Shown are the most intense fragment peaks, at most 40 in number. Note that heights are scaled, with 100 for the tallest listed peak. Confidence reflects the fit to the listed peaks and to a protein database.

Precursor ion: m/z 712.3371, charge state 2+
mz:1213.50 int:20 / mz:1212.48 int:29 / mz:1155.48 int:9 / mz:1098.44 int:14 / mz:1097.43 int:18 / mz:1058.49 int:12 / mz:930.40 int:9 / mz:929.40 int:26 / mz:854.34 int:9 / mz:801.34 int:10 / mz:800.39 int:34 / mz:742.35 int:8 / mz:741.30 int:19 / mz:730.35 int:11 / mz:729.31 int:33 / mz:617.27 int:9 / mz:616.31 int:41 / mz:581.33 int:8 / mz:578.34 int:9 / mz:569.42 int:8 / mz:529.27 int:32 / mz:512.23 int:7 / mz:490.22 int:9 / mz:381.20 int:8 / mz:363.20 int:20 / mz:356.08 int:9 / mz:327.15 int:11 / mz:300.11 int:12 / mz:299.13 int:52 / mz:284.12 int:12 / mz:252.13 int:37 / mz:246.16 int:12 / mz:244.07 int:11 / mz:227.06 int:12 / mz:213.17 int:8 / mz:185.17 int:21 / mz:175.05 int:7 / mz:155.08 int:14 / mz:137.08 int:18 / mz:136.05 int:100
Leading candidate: YYDQIC[+57.0215]SIEPK[+8.0142]
Confidence in the match: near certain
Elemental formula: C57[13C]6H94N12[15N]2O21S
Mass error: +1.1 ppm
Bonds covered: 7 of 10
Protein match: Programmed cell death 6-interacting protein (PDCD6IP, Q8WUM4)
Organism: Homo sapiens
Residues the ladder does not order: D3-Q4, S7-I8
Peak labels:
m/z 155.08: y1
m/z 252.13: y2
m/z 299.13: a2
m/z 327.15: b2
m/z 363.20: y3-H2O
m/z 381.20: y3
m/z 581.33: y5
m/z 741.30: y6
m/z 742.35: y6 iso1
m/z 854.34: y7
m/z 1097.43: y9
m/z 1098.44: y9 iso1
m/z 1155.48: b9-NH3

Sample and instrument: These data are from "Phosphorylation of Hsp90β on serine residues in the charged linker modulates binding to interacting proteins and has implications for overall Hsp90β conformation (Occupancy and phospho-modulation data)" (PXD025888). Sample organism: Homo sapiens. Instrument: Orbitrap Fusion. Fragments were measured at unit resolution, so match them within 0.5 m/z.